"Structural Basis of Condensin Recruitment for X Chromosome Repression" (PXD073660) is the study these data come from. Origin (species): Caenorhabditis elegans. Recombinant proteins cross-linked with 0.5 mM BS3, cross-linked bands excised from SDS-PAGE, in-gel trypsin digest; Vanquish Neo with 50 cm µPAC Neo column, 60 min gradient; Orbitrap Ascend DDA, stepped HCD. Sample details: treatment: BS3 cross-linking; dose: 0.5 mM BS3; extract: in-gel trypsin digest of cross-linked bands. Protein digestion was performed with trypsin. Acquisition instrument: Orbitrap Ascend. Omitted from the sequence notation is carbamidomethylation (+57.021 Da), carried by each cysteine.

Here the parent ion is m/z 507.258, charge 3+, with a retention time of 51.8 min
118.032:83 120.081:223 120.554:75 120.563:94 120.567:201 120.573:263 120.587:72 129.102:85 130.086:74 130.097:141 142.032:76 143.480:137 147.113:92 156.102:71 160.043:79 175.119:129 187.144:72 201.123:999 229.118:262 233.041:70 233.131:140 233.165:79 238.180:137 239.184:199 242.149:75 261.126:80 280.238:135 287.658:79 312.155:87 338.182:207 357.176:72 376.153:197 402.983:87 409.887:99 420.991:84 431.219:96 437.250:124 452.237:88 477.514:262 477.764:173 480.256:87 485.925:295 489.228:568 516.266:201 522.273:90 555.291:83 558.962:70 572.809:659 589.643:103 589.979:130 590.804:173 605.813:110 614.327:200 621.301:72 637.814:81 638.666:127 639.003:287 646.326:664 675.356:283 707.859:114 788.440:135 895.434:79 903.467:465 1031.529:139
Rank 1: DLM[Oxidation]LQDITHVYR (99%)
Calculated mass: 1518.7501 Da | Backbone bonds with an ion: 10 of 11 | Protein: Condensin complex subunit 1 (dpy-28, Q9U2M1) | Species: Caenorhabditis elegans | Neutral mass: 1518.752 Da | Stretches of unproven order: D1-L2
Annotation: 175.12 = y1 | 338.18 = y2 | 437.25 = y3 | 287.66 = y4^2+ | 675.36 = y5 | 788.44 = y6 | 903.47 = y7 | 452.24 = y7^2+ | 1031.53 = y8 | 516.27 = y8^2+ | 572.81 = y9^2+ | 646.33 = y10^2+ | 431.22 = y10^3+ | 229.12 = b2 | 376.15 = b3 | 614.33 = y10-CH4SO^2+ | 637.81 = y10-NH3^2+ | 312.16 = b3-CH4SO | 201.12 = a2 | 485.93 = precursor-CH4SO^3+ | 233.13 = internal LM[Oxidation]-CO | 242.15 = internal LQ | 261.13 = internal LM[Oxidation] | 357.18 = internal LQD